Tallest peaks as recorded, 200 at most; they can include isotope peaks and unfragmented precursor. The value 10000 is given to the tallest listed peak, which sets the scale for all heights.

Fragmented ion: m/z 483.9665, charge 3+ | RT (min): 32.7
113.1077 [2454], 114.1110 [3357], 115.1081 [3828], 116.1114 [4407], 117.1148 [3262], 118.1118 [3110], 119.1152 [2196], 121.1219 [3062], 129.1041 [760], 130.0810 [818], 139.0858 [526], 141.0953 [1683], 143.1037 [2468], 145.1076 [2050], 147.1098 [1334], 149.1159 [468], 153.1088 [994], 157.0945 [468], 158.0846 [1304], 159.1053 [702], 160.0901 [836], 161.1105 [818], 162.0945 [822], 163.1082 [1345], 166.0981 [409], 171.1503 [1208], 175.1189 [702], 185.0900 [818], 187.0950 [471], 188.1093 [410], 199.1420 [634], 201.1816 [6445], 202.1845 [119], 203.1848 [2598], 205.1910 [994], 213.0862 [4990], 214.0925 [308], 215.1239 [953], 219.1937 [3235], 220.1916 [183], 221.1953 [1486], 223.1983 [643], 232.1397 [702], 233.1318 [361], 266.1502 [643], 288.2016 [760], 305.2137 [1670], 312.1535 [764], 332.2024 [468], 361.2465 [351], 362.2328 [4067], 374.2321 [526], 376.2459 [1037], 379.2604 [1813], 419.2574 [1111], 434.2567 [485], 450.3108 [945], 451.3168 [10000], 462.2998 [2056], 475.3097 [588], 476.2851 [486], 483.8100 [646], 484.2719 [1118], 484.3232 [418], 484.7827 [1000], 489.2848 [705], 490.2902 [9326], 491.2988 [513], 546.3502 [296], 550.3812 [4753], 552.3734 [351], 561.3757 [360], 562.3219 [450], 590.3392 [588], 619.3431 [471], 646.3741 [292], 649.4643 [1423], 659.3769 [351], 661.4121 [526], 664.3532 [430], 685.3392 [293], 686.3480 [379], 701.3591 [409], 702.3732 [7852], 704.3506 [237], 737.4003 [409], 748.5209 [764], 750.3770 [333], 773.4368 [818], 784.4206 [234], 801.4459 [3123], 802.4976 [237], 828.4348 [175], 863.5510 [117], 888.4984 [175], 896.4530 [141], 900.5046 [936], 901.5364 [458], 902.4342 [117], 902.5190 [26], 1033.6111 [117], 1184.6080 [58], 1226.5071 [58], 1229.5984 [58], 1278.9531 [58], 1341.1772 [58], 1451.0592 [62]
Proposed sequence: [+304.2054]-GQPDVVVK[+304.2054] 99%
Mods: an iTRAQ 8-plex tag on the N-terminus and an iTRAQ 8-plex tag on K8
Calculated monoisotopic mass: 1448.8812 Da
Precursor error: -2.5 ppm
Explained intensity: 58%
Bond coverage: 7 of 7
Protein: Acetyl-CoA acetyltransferase, mitochondrial (ACAT1, P24752)
Protein positions: 244-251
Taxon: Homo sapiens
Precursor neutral mass: 1448.878 Da
Residues whose order the peaks leave open: none
Fragment annotation: y1 at 451.3168, y2 at 550.3812, y3 at 649.4643, y4 at 748.5209, y5 at 863.5510, b1 at 362.2328, b2 at 490.2902, b4 at 702.3732, b5 at 801.4459, b6 at 900.5046, b4-NH3 at 685.3392, b5-NH3 at 784.4206, a2 at 462.2998, internal VV-CO at 171.1503, internal PD-CO at 185.0900, internal VV at 199.1420, internal PD at 213.0862, internal PDV at 312.1535, intact tag at 305.2137, reporter at 113.1077, reporter at 114.1110, reporter at 115.1081, reporter at 116.1114, reporter at 117.1148, reporter at 118.1118, reporter at 119.1152, reporter at 121.1219

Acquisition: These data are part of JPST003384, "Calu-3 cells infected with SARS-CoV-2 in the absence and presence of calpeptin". The sample was taken from Homo sapiens. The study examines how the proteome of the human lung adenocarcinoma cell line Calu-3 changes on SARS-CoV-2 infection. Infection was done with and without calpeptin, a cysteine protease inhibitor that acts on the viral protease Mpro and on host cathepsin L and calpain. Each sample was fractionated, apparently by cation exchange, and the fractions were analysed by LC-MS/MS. Recorded for this sample: strain: Calu-3; material: cells. Digestion was done with trypsin. Mass spectrometer used: TripleTOF 5600.